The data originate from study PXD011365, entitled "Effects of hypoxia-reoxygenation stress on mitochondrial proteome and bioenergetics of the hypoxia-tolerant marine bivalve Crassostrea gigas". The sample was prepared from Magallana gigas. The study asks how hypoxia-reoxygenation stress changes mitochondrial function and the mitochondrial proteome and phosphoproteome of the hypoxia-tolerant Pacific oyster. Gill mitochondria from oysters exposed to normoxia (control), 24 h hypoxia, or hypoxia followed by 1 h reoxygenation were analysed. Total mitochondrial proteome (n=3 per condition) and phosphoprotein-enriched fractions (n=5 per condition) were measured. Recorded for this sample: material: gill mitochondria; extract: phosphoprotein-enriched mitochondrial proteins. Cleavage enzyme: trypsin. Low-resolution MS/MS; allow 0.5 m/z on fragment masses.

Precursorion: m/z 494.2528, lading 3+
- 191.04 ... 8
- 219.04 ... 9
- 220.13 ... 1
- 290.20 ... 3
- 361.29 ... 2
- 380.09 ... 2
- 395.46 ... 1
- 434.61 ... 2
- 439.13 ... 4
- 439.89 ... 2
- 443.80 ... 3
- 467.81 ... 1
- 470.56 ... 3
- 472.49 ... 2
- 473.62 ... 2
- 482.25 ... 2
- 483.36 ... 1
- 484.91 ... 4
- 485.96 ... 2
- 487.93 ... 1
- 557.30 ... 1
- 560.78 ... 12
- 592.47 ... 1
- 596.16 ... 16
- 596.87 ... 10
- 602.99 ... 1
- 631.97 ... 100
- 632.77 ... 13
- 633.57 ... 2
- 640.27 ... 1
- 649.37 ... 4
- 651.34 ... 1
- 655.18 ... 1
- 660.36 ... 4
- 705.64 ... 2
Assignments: a2 (191.04), b2 (219.04), b3 (290.20), b4 (361.29), y10^2 (560.78), y11^2 (596.16), y12^2 (631.97), y13^2 (705.64)
Interpretation: AFAAGADIKEMQTK
Confidence: highly likely, 90%
Formula: C64H105N17O21S | Precursor mass error: -1.7 ppm | Backbone bonds with an ion: 4 of 13 | Taxon: Magallana gigas | Neutral mass: 1479.737 Da